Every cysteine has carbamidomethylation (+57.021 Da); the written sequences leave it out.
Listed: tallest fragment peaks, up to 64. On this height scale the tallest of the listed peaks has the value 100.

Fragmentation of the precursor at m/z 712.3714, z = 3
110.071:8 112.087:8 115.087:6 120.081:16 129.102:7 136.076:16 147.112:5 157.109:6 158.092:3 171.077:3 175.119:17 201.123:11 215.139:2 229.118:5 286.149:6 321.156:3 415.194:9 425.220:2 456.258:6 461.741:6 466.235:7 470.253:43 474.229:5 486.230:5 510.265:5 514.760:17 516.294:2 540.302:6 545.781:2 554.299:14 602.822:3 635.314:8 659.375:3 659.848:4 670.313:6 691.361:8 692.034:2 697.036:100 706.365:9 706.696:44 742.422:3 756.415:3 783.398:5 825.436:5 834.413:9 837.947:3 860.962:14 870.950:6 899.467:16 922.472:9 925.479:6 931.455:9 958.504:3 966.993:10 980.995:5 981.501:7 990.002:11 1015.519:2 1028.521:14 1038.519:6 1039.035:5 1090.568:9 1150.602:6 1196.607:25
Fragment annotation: y1+ 175.119, y8+ 834.413, y9+ 931.455, y9++ 466.235, y10+ 1028.521, y10++ 514.760, y12+ 1196.607, y16++ 825.436, y17++ 860.962, y18++ 925.479, y19++ 990.002, b2+ 286.149, b3+ 415.194, b4+ 486.230, b6+ 670.313, b7+ 783.398, b8++ 470.253, b10++ 554.299, b11++ 602.822, b14++ 756.415, b17++ 870.950, b18++ 899.467, b19++ 980.995, y1-H2O+ 157.109, y1-NH3+ 158.092, y2-NH3+ 321.156, y19-NH3++ 981.501, b8-NH3+ 922.472, b8-NH3++ 461.741, b9-NH3++ 510.265, b10-NH3+ 1090.568, b10-NH3++ 545.781, b13-NH3++ 691.361, precursor-H2O+++ 706.365, precursor-NH3+++ 706.696, int(SL) 201.123, int(IS[+27.9949]) 229.118, imm. R-NH3 112.087, imm. Y 136.076
Candidate sequences:
1. REEAPSLRPAPPPIS[+27.9949]GGGYR	probable
Modifications: formylation on S15; Mass error: +0.2 ppm; Intensity explained: 64%; Bond coverage: 14 of 19; Source protein: Fibrinogen beta chain (FGB, P02675); Location: 53-72

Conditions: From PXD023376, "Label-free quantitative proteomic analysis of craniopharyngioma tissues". In terms of species, the sample is from Homo sapiens. Conditions of this sample: material: tumor tissue; clinical group: adamantinomatous craniopharyngioma. For digestion, trypsin was used. Setup: Q Exactive Plus, HCD.